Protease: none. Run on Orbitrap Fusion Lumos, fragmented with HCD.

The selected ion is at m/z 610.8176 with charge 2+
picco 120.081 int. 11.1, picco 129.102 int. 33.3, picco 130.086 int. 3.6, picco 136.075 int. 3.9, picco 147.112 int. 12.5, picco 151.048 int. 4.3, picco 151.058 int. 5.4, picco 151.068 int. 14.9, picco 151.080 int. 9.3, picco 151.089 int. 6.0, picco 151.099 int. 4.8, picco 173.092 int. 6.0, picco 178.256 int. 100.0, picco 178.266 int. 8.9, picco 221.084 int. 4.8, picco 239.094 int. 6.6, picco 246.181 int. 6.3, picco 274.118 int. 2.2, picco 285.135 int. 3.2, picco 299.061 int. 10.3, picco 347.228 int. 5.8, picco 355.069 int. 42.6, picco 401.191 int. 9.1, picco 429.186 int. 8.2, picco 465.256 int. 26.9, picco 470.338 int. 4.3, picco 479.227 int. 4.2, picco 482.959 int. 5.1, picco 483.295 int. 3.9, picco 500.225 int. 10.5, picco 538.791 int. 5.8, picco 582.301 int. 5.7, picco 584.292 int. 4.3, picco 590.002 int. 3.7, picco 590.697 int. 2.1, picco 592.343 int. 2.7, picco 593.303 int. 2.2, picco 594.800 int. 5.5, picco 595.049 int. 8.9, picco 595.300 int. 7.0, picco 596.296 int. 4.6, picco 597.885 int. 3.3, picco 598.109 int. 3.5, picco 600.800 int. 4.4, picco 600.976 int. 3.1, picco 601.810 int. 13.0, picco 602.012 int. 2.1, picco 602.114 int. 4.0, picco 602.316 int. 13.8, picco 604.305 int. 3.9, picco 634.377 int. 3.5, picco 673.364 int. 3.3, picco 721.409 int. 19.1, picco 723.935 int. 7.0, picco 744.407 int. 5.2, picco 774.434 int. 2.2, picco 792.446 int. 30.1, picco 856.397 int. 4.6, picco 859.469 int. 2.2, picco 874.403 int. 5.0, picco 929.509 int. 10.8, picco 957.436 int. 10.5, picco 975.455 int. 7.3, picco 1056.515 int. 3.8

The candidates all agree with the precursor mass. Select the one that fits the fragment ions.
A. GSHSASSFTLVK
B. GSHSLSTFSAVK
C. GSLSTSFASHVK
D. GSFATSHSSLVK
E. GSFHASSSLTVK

E, sequence GSFHASSSLTVK. Count the b and y ions that match: 5 for A, 6 for B, 5 for C, 7 for D and 14 for E.

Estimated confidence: secure
What each peak is: 120.081 is F immonium, 129.102 is y1-H2O, 130.086 is y1-NH3, 147.112 is y1, 246.181 is y2, 274.118 is b3-H2O, 347.228 is y3, 401.191 is a4, 429.186 is b4, 465.256 is y9++, 479.227 is b10-H2O++, 500.225 is b5, 538.791 is y10++, 582.301 is y11++, 601.810 is precursor-H2O++, 602.316 is precursor-H2O++ 13C, 634.377 is y6, 721.409 is y7, 774.434 is y8-H2O, 792.446 is y8, 856.397 is b9-H2O, 874.403 is b9, 929.509 is y9, 957.436 is b10-H2O, 975.455 is b10, 1056.515 is b11-H2O